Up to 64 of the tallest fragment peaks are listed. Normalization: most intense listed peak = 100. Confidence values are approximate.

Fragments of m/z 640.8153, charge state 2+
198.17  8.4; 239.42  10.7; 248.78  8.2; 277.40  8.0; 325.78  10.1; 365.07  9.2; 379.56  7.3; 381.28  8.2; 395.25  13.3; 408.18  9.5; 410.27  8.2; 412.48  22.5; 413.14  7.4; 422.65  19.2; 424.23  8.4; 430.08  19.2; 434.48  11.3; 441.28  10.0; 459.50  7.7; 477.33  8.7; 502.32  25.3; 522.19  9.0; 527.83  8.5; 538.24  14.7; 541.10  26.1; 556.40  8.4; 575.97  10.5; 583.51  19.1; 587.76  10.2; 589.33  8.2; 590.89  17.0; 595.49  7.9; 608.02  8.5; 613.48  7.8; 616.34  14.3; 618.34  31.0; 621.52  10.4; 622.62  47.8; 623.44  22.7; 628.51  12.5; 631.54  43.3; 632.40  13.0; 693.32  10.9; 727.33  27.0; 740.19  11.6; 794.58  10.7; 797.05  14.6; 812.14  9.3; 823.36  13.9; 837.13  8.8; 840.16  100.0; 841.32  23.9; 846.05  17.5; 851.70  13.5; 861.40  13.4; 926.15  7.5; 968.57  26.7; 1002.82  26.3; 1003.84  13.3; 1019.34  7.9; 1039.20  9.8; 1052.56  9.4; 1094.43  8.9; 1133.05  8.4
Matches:
* EVLVFC(+57.02)DEAAK [90%]
Mods: carbamidomethylation on C6
Calculated monoisotopic mass: 1279.6118 Da
Share of listed intensity explained: 22%
Bond coverage: 3 of 10
Protein: NADH-quinone oxidoreductase subunit D (nuoD, B2ULZ0)
Protein positions: 194-204
Species: Akkermansia muciniphila
Residues the ladder does not order: E1-V2, L3-V4, C6-K11
Fragment matches:
mz,ion
413.14,a4
441.28,b4
631.54,parent-H2O++
693.32,y6
823.36,y7-NH3
840.16,y7
841.32,y7 isotope
1052.56,y9

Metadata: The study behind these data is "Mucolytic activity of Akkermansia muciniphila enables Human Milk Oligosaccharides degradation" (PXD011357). The sample comes from Akkermansia muciniphila ATCC BAA-835. The study asks whether Akkermansia muciniphila can grow on human milk and degrade human milk oligosaccharides using its mucin-degrading enzymes. Label-free proteomics compared cells grown in basal medium with purified mucin (15 h) against cells grown with 10% human milk (48 h), with 4 biological replicates each and each gel lane cut into three slices. Conditions of this sample: strain: Muc T (ATCC BAA-835); material: cells; genotype: wild type; medium: basal medium with 0.5% purified mucin; time: 15 h. Enzyme used for proteolysis: trypsin. Acquisition: CID on LTQ Orbitrap. Fragments were measured at unit resolution, so match them within 0.5 m/z.